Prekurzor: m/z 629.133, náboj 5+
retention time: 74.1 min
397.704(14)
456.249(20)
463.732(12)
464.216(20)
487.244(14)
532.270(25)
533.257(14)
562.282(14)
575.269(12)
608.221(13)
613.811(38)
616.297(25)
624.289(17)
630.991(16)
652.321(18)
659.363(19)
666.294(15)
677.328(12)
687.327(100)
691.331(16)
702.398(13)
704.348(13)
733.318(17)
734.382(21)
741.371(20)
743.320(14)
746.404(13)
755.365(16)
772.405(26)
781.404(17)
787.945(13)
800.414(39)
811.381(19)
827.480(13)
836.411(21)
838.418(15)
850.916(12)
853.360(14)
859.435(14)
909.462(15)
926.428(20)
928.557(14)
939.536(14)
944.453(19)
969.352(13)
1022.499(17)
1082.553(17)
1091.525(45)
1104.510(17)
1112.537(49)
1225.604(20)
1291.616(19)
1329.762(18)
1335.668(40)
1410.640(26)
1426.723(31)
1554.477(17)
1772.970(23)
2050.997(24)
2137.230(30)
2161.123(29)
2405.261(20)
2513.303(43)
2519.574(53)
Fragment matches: 926.428 y8, 1112.537 y10, 1225.604 y11, 677.328 y12^2, 532.270 y14^3, 781.404 y20^3, 909.462 y24^3, 487.244 b5, 616.297 b6, 687.327 b7, 800.414 b8, 1091.525 b10, 838.418 b15^2, 1335.668 y12-H2O, 2161.123 y19-H2O, 652.321 b12-NH3^2
Hits:
* SKAEAEALYQTKVQQLQISVDQHGDNLK 90%
Modified residues: none
Matched intensity: 35%
Backbone bonds with an ion: 12 of 27
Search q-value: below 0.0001
Organism: Homo sapiens
Stretches of unproven order: S1-E4, Y9-Q10, T11-Q14, S19-V20, D21-K28

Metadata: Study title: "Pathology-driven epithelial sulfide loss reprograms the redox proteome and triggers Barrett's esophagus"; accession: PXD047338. This one is from Homo sapiens. Sample details: material: esophageal biopsy. The proteins were cleaved with trypsin. The data come from timsTOF Pro 2.